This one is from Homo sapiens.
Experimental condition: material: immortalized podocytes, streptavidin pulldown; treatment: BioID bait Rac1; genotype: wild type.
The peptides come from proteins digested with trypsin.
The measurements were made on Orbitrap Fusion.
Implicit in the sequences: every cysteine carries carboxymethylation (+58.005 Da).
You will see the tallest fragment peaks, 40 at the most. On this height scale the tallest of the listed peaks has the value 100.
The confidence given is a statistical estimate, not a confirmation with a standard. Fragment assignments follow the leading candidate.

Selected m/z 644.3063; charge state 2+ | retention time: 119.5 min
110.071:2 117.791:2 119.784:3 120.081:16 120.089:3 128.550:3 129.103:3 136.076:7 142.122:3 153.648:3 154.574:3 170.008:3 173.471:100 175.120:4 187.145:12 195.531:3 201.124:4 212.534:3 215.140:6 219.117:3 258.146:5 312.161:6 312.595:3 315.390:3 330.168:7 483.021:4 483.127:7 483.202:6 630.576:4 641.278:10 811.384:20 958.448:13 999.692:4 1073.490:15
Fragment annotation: y1 at 175.12 | y5 at 641.28 | y7 at 811.38 | y8 at 958.45 | y9 at 1073.49 | b2 at 215.14 | b3 at 330.17 | b3-H2O at 312.16 | a2 at 187.15 | imm. F at 120.08
Potential peptides: {"LTDFGLCTGFR": "99%"}
PTMs: only the fixed ones; Matched intensity: 37%; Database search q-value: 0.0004